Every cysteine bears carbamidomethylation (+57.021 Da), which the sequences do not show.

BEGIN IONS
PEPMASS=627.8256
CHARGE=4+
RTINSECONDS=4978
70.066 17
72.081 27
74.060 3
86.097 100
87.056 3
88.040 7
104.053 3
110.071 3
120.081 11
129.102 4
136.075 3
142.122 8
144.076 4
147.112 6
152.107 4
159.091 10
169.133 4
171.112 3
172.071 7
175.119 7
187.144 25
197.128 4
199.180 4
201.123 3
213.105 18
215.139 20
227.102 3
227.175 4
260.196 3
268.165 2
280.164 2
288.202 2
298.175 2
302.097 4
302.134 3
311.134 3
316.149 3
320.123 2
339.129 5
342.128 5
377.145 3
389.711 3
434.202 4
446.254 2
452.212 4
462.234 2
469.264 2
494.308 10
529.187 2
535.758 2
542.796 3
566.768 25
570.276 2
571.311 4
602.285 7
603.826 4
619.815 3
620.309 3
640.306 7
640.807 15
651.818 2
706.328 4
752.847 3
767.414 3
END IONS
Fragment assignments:
mz,ion
86.097,L/I immonium
72.081,V immonium
187.144,a(2)
566.768,y(9)++
215.139,b(2)
70.066,P immonium
88.040,D immonium
602.285,y(10)++
175.119,y(1)
342.128,internal PED
199.180,internal LI-CO
227.175,internal LI
197.128,b(2)-H2O
603.826,b(11)++
389.711,b(7)++
104.053,M immonium
201.123,internal LS
87.056,N immonium
316.149,internal LSD
302.134,internal SDV
227.102,internal PE
752.847,y(13)++
171.112,internal VA
74.060,T immonium
110.071,H immonium
651.818,y(11)++
268.165,b(3)-H2O
446.254,b(8)++
Best match: LTANQHLILSDVAPEDLDEMKR (probable)
Molecular formula: C107H178N30O37S | Monoisotopic mass: 2507.2690 Da | Precursor mass error: +1.7 ppm | Share of listed intensity explained: 63% | Backbone bonds with an ion: 8 of 21 | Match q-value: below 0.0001

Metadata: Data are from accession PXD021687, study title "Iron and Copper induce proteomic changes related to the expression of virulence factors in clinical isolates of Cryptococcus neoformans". This one is from Cryptococcus neoformans VNI. Sample conditions: strain: clinical isolate 2807 (VNI); material: cytoplasmic protein extract of yeast cells; medium: minimal medium. Enzymatic digestion was performed using trypsin. The data come from Q Exactive HF.